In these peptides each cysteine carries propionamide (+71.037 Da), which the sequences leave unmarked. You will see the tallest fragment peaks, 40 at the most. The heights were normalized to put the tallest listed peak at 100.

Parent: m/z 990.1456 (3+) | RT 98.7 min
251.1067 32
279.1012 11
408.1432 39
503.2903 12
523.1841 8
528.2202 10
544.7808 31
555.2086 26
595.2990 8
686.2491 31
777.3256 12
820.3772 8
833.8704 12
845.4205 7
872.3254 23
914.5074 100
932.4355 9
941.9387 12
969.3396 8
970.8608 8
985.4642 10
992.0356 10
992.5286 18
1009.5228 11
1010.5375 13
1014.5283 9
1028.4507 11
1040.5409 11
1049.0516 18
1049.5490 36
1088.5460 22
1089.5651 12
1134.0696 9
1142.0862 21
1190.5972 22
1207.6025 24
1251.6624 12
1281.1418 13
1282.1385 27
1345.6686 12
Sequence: DYEFMWNPHLGYILTCPSNLGTGLR
Conf.: 99%
Elemental formula: C135H198N34O38S2 | Calculated monoisotopic mass: 2967.4048 Da | Share of listed intensity explained: 74% | Source protein: Creatine kinase B-type (CKB, P12277)
Ions assigned:
251.1067 32 a2+
279.1012 11 b2+
408.1432 39 b3+
503.2903 12 y5+
523.1841 8 unassigned
528.2202 10 unassigned
544.7808 31 y10++
555.2086 26 b4+
595.2990 8 y11++
686.2491 31 b5+
777.3256 12 b12++
820.3772 8 unassigned
833.8704 12 b13++
845.4205 7 unassigned
872.3254 23 b6+
914.5074 100 y9+
932.4355 9 b15-NH3++
941.9387 12 unassigned
969.3396 8 b7-NH3+
970.8608 8 unassigned
985.4642 10 unassigned
992.0356 10 y18++
992.5286 18 y18++ iso1
1009.5228 11 unassigned
1010.5375 13 unassigned
1014.5283 9 unassigned
1028.4507 11 unassigned
1040.5409 11 y19-NH3++
1049.0516 18 y19++
1049.5490 36 y19++ iso1
1088.5460 22 y10+
1089.5651 12 unassigned
1134.0696 9 unassigned
1142.0862 21 y20++
1190.5972 22 unassigned
1207.6025 24 y21++
1251.6624 12 unassigned
1281.1418 13 y22++
1282.1385 27 unassigned
1345.6686 12 y23++

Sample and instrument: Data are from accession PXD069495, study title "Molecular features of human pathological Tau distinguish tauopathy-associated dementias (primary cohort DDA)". Taxonomy: Homo sapiens. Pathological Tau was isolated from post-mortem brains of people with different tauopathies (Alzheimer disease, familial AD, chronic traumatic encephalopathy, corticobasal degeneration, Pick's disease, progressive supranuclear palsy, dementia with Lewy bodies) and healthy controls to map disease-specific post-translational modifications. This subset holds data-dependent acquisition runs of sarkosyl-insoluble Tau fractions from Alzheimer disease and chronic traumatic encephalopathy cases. Recorded for this sample: material: cerebral cortex; clinical group: chronic traumatic encephalopathy; extract: sarkosyl-insoluble fraction. The digestion used trypsin. The instrument in this experiment was timsTOF Pro.